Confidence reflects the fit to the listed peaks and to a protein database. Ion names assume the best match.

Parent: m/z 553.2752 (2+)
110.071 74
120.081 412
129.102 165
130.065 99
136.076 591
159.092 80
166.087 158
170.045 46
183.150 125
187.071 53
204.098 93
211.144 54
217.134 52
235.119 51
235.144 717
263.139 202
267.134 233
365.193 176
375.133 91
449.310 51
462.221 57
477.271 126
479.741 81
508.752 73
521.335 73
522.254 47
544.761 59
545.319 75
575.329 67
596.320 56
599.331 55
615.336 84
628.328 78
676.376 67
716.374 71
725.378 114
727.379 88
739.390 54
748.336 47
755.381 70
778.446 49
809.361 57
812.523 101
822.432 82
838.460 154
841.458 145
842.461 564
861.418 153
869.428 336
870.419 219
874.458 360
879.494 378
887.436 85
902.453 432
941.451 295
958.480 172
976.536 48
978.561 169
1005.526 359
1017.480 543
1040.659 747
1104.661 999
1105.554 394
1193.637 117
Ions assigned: 204.098 (y2+ +NA), 748.336 (y6+), 861.418 (y7+ +I), 958.480 (y8+ +P), 479.741 (y8++), 716.374 (b6+), 902.453 (b7+ +W), 508.752 (b8++ +N), 187.071 (y2-NH3+), 941.451 (y8-NH3+), 217.134 (a2+), 874.458 (a7+), 544.761 (prec-NH3++), 120.081 (F immonium), 159.092 (W immonium)
Proposed sequence: FPIRDSWNA
Confidence: 99%
Could also be: n/a
Monoisotopic mass: 1104.5352 Da
Share of listed intensity explained: 20%
Bond coverage: 6 of 8
Protein's organism: Homo sapiens
Order taken from the database: R4-S6

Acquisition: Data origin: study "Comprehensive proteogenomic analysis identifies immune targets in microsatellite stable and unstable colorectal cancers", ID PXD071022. The sample originates from Homo sapiens. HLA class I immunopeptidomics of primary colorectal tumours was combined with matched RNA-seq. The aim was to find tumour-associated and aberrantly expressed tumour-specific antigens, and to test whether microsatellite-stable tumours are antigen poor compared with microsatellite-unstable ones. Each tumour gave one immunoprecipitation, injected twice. Experimental condition: material: primary tumor tissue (colon); clinical group: colorectal adenocarcinoma; extract: HLA class I peptides (W6/32 immunoprecipitation). The peptides went into the measurement without being digested by a protease. Data acquired on Orbitrap Ascend.